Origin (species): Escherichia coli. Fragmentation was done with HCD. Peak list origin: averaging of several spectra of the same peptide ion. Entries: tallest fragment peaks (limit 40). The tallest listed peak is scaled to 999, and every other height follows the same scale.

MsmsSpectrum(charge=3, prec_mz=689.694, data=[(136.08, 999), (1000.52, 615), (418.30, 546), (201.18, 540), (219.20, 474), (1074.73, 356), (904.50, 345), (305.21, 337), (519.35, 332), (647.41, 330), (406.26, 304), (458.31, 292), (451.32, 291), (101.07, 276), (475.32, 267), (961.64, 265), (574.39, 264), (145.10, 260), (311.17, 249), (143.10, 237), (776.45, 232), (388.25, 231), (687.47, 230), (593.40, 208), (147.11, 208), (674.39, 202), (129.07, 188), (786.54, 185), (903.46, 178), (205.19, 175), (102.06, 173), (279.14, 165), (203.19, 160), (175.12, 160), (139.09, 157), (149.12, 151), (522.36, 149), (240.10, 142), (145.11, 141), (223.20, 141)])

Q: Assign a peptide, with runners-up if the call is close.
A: [iTRAQ8plex]-TLQEQYPNDTDLLGR 99%

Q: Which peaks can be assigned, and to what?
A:
- y1, 175.12
- y4, 458.31
- y6, 674.39
- y8, 903.46
- y9, 1000.52
- b1, 406.26
- b2, 519.35
- b3, 647.41
- b4, 776.45
- b5, 904.50
- imm. Q, 101.07
- imm. E, 102.06
- imm. Y, 136.08
- whole tag, 305.21

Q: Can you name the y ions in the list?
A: y1, y4, y6, y8 and y9.

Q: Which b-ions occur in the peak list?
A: b1, b2, b3, b4 and b5.

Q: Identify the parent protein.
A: Glycogen phosphorylase (glgP, P0AC86), residues 395 to 409.